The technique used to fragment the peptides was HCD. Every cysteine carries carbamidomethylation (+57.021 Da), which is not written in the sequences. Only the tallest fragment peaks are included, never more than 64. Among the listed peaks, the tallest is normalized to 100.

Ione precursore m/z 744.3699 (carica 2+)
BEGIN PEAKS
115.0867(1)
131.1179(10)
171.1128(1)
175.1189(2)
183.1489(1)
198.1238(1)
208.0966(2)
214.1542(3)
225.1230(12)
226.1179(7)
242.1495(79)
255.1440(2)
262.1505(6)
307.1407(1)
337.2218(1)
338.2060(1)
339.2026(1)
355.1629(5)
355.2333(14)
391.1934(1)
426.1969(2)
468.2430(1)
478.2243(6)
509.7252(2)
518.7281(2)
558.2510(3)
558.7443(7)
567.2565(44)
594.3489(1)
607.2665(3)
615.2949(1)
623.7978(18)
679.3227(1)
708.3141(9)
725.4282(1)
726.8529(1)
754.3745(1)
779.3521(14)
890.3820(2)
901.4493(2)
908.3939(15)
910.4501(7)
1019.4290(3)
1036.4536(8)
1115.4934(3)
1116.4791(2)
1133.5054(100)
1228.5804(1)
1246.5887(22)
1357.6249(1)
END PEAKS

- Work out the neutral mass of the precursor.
  1486.725 Da. Working: subtract the proton mass 1.00728 from the m/z, then multiply by 2.

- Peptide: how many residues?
  13 residues in total.

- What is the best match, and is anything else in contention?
  LQLPQEATESESR
ID confidence: high, 99%
Not ruled out: none close

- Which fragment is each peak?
  y(10) (1133.5054), b(2) (242.1495), y(10)++ (567.2565), y(11) (1246.5887), y(11)++ (623.7978), y(8) (908.3939), y(7) (779.3521), b(3) (355.2333), b(2)-NH3 (225.1230), y(6) (708.3141), y(9) (1036.4536), int PQ (226.1179), y(10)-NH3++ (558.7443), y(2) (262.1505), y(4) (478.2243), int PQE (355.1629), y(5) (607.2665), y(10)-H2O++ (558.2510), a(2) (214.1542), y(9)-NH3 (1019.4290), y(10)-H2O (1115.4934), y(10)-NH3 (1116.4791), y(9)-H2O++ (509.7252), int PQEA (426.1969), y(1) (175.1189), y(9)++ (518.7281), y(8)-H2O (890.3820), int QLP (339.2026), y(3) (391.1934), int PQ-CO (198.1238), b(3)-NH3 (338.2060), y(12)-NH3 (1357.6249), b(3)-H2O (337.2218), int LPQE (468.2430), y(11)-H2O (1228.5804)